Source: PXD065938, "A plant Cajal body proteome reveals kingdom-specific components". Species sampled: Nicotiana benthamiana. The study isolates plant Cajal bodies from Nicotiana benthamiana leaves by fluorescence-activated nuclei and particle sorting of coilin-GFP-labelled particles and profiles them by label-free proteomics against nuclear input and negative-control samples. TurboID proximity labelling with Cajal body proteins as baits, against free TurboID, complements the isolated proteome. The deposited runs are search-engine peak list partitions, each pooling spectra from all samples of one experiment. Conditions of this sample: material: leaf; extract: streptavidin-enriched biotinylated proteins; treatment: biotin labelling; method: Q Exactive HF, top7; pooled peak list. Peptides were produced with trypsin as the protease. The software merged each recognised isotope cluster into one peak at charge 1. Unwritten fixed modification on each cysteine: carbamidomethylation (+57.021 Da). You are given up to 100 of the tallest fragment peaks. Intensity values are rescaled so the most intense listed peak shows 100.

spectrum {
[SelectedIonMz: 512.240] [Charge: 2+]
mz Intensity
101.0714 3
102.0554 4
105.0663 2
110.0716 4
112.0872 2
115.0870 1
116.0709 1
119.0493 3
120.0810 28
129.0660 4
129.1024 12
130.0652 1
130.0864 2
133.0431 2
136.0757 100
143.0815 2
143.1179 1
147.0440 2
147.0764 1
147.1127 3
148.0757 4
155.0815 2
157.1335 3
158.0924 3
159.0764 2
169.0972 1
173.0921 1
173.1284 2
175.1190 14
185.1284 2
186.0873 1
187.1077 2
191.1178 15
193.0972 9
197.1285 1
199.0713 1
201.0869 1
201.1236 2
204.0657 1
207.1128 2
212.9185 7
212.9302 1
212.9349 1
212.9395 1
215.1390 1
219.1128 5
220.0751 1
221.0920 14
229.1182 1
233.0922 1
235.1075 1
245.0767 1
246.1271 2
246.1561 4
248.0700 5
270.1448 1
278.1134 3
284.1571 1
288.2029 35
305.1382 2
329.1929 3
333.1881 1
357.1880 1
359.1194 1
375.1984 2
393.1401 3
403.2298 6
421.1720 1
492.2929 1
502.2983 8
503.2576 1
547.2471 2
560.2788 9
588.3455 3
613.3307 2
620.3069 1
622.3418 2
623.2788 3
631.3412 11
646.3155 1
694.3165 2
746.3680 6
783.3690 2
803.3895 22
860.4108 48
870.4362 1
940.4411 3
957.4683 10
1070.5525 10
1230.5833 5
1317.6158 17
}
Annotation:
- y1+ +R, 175.1190
- y2+ +L, 288.2029
- y3+ +D, 403.2298
- y4+ +V, 502.2983
- y5+ +E, 631.3412
- y6+ +D, 746.3680
- y7+ +G, 803.3895
- y8+ +G, 860.4108
- b2+ +YG, 221.0920
- b3+ +G, 278.1134
- b4+ +D, 393.1401
- y1-NH3+, 158.0924
- y5-H2O+, 613.3307
- a2+, 193.0972
- internal EV-CO, 201.1236
- internal EV, 229.1182
- internal DE, 245.0767
- internal GGDE, 359.1194
- imm(E), 102.0554
- imm(R-NH3), 112.0872
- imm(Y), 136.0757
Interpretation: YGGDEVDLR
Certainty: 99%
PTMs: none
Chemical formula: C43H66N12O17
Share of listed intensity explained: 56%
Bond coverage: 8 of 8
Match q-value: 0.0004
Neutral mass: 1022.465 Da